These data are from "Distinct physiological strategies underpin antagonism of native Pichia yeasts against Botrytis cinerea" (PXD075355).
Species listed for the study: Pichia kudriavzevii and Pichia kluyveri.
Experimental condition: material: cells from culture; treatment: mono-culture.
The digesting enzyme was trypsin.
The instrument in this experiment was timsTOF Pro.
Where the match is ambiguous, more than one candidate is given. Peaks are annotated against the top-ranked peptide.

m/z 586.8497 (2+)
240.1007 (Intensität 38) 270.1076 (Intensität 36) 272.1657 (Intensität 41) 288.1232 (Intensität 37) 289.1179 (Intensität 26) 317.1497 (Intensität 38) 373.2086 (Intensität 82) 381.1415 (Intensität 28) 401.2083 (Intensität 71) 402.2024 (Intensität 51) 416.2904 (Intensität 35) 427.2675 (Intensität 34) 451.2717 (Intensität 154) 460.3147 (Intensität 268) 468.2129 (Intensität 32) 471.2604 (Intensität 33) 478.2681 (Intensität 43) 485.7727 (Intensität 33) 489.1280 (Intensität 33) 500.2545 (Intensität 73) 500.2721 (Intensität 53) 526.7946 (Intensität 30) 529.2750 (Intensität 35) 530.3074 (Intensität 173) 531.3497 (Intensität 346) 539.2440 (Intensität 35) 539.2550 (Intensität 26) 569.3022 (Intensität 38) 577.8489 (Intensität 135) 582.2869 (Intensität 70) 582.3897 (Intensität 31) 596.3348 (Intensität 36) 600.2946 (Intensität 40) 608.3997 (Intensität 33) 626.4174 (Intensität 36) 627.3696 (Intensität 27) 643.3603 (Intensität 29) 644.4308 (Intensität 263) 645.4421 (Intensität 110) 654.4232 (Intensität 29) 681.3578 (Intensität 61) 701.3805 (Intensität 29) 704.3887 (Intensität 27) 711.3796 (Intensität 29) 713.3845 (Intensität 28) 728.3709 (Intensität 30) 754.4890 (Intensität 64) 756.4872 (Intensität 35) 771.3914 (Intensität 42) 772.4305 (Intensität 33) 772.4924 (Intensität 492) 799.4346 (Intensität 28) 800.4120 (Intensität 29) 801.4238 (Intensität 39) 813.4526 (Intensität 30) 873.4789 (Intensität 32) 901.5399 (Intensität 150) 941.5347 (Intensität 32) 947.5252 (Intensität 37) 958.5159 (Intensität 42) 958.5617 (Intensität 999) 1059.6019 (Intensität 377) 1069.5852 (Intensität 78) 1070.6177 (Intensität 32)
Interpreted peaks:
460.3147	y4
531.3497	y5 +A
644.4308	y6 +L
772.4924	y7 +Q
901.5399	y8 +E
451.2717	y8++
958.5617	y9 +G
1059.6019	y10 +T
530.3074	y10++
272.1657	b3 +LTG
401.2083	b4 +E
713.3845	b7 +QLA
800.4120	b8 +S
626.4174	y6-H2O
754.4890	y7-H2O
941.5347	y9-NH3
373.2086	a4
577.8489	parent-H2O++
Candidate: LTGEQLASLIK
Confidence: very high, 99%
Next best: none found
Theoretical neutral mass: 1171.6812 Da
Precursor error: +3.1 ppm
Explained intensity: 68%
Backbone bonds with an ion: 8 of 10
Organism: Pichia kudriavzevii
Precursor neutral mass: 1171.685 Da